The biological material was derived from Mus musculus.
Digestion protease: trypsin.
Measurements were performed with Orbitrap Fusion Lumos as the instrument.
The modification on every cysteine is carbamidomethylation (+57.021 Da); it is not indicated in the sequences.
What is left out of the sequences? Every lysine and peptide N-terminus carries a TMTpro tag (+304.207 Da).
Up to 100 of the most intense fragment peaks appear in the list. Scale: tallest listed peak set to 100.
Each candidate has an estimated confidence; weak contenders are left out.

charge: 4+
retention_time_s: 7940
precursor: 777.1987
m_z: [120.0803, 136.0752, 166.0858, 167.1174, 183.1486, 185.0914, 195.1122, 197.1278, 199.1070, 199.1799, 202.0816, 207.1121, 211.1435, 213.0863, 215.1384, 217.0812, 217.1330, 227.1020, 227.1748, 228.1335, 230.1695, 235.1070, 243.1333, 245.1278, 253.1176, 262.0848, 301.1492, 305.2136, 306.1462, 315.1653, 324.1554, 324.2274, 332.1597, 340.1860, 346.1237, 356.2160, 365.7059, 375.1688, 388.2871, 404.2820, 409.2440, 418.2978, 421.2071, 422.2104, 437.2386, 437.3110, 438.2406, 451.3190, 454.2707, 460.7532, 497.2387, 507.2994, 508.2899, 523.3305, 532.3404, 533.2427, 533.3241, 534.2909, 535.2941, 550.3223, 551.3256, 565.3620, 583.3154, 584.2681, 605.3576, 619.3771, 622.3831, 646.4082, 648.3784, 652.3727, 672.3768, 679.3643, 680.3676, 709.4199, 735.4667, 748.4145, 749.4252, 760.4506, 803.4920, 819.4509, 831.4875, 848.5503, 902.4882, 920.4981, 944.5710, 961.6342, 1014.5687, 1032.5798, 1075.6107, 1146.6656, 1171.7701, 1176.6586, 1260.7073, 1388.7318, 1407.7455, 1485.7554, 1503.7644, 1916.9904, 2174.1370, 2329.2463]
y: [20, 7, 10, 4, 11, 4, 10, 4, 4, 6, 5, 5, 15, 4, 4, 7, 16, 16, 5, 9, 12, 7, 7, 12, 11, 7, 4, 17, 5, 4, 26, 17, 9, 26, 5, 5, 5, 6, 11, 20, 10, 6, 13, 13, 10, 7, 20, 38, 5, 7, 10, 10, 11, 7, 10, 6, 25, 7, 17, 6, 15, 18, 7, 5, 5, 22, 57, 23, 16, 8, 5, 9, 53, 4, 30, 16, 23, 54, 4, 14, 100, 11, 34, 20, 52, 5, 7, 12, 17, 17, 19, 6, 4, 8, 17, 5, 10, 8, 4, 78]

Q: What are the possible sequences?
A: VELNALMTDETISNVPILILGNK
Assignment confidence: 0.99

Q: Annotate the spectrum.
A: 301.1492 [int. SNV], 305.2136 [tag ion], 315.1653 [int. ISN], 324.2274 [int. PIL], 346.1237 [int. TDE], 404.2820 [b1], 437.3110 [int. PILI], 451.3190 [y1], 533.3241 [b2], 565.3620 [y2], 605.3576 [y3-NH3], 622.3831 [y3], 646.4082 [b3], 735.4667 [y4], 760.4506 [b4], 803.4920 [a5], 831.4875 [b5], 848.5503 [y5], 944.5710 [b6], 961.6342 [y6], 1075.6107 [b7], 1171.7701 [y8], 1176.6586 [b8], 1503.7644 [b11-H2O], 1916.9904 [b15-H2O]

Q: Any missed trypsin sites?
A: Zero missed sites.

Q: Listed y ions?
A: y1, y2, y3, y4, y5, y6 and y8.

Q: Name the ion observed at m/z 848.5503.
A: It is y5 at m/z 848.5503: the last 5 residues (ILGNK), charge 1+.